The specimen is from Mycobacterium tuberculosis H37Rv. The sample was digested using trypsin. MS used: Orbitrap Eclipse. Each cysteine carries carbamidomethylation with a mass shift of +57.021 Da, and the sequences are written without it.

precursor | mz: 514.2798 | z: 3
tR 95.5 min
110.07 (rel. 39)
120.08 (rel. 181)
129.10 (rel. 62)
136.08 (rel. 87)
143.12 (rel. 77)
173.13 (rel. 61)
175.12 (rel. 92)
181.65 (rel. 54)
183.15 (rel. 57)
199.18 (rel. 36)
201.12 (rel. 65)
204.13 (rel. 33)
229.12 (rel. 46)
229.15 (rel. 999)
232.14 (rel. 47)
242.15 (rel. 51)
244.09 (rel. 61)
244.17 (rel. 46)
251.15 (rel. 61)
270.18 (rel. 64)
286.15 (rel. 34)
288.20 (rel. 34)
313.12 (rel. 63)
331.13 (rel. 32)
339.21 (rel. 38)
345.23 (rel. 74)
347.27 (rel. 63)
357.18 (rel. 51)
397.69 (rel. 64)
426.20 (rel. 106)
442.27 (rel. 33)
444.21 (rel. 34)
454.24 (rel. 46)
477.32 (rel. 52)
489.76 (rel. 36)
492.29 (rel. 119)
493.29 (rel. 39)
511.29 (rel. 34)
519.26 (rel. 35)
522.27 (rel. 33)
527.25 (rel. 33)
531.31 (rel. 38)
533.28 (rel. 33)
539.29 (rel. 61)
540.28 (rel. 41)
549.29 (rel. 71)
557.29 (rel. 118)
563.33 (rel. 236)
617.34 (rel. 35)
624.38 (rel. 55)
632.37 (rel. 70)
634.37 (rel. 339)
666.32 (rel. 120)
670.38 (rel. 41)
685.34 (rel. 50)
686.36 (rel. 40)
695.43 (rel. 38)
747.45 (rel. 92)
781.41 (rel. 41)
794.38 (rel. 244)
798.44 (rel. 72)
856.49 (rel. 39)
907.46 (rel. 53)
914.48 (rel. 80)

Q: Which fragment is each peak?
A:
120.08  Imm-F
175.12  y(1)
232.14  y(2)
286.15  b(2)
345.23  y(3)
357.18  int. DQL
397.69  b(7)++
454.24  b(8)++
489.76  b(9)++
492.29  y(4)
533.28  b(5)-H2O
563.33  y(5)
617.34  y(6)-NH3
634.37  y(6)
666.32  b(6)
747.45  y(7)
794.38  b(7)
907.46  b(8)

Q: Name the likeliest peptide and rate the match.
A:
* ERPPADQLAAFLGR - 0.99

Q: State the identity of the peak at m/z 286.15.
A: You are looking at b(2) at m/z 286.15, which corresponds to the first 2 residues (ER), charge 1+.

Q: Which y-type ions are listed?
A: y1, y2, y3, y4, y5, y6 and y7.

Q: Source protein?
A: Uncharacterized protein Rv0738 (Rv0738, P9WKS3), residues 166 to 179.